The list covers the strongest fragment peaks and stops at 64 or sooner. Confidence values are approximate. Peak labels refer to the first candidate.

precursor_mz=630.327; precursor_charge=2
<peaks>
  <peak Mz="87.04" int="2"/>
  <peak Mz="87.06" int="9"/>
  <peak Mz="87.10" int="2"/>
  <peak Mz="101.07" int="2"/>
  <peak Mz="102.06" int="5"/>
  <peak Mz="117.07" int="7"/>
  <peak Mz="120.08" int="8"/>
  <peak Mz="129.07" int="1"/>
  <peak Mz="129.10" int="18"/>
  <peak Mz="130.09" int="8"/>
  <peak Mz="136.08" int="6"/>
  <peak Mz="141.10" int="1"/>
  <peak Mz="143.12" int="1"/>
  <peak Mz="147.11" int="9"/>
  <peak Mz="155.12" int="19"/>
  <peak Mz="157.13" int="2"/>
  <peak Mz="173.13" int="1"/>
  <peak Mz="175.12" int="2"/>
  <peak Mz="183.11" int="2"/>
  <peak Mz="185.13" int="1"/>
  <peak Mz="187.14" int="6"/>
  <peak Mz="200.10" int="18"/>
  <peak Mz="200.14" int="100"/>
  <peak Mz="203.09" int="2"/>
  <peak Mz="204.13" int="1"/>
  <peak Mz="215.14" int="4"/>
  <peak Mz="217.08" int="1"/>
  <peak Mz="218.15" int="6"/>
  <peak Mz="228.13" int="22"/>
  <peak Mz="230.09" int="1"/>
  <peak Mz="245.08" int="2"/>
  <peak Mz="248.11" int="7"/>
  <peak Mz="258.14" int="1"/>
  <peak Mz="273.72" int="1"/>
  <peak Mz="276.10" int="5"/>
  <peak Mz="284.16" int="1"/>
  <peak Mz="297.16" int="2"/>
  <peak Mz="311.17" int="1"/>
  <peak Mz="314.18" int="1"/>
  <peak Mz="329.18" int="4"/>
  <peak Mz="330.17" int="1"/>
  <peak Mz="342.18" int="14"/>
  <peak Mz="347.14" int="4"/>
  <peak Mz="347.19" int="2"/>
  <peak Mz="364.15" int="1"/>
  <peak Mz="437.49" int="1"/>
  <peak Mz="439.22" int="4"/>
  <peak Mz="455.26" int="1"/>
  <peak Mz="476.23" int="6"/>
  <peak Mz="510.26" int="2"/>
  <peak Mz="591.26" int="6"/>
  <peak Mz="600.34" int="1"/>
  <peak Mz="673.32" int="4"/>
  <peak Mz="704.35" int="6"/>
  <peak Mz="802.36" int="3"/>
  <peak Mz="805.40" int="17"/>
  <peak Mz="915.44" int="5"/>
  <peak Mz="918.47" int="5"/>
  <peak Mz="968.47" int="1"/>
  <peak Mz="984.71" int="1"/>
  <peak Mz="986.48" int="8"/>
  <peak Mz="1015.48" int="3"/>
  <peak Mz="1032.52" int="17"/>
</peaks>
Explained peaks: 87.06 is a1, 102.06 is imm E, 129.10 is y1-H2O, 130.09 is y1-NH3, 147.11 is y1, 187.14 is internal IT-CO, 200.14 is a2, 215.14 is internal IT, 217.08 is internal DE-CO, 218.15 is y2, 228.13 is b2, 245.08 is internal DE, 329.18 is y3-H2O, 330.17 is y3-NH3, 342.18 is b3, 347.19 is y3, 455.26 is b4, 476.23 is y4, 591.26 is y5, 704.35 is y6, 805.40 is y7, 918.47 is y8, 1032.52 is y9
Top candidate: (cam)-GINITLDEEAK
Conf.: likely
Precursor neutral mass: 1258.639 Da

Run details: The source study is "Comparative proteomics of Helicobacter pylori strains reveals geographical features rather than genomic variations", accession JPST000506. Sample details: organism: Helicobacter pylori. The proteins had been digested by trypsin.